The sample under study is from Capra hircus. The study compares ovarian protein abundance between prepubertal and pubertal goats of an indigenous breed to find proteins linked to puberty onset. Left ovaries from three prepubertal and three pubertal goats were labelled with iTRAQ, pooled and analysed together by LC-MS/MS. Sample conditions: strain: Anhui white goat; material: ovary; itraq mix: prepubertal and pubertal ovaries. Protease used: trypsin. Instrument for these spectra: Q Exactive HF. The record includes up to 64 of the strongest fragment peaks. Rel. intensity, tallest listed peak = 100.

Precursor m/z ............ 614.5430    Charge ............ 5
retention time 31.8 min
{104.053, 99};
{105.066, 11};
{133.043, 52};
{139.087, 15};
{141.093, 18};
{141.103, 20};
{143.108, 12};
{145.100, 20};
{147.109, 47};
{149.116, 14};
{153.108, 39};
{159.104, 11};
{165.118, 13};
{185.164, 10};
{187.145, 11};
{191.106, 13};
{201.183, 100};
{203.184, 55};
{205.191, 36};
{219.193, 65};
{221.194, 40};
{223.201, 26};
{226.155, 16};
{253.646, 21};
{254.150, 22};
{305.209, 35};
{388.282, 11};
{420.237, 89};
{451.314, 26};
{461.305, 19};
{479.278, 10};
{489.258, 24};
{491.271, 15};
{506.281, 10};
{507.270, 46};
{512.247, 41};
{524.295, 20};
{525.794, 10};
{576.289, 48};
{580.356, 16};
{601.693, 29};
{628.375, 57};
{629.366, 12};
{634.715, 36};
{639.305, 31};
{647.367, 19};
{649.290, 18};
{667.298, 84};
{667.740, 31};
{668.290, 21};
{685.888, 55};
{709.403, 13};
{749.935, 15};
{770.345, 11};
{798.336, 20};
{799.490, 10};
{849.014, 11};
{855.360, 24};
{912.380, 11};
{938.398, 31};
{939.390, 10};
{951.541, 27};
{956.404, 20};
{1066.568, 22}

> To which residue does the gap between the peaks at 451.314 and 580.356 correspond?
The observed gap, 129.042, agrees with the residue mass of glutamate (E), 129.043.

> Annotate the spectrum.
451.314	y1
580.356	y2
709.403	y3
628.375	y6 2+
420.237	b1
507.270	b2
667.298	b3
798.336	b4
855.360	b5
956.404	b6
489.258	b2-H2O
649.290	b3-H2O
938.398	b6-H2O
479.278	a2
639.305	a3
770.345	a4
104.053	imm. M
133.043	imm. C(cam)
305.209	whole tag

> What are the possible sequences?
1. (+304.21)-DSC(+57.02)MGTLVVK(+304.21)NGGK(+304.21)EEK(+304.21) [confident]

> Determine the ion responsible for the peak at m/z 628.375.
m/z 628.375, ion y6 2+, the last 6 residues (GGKEEK), charge 2+.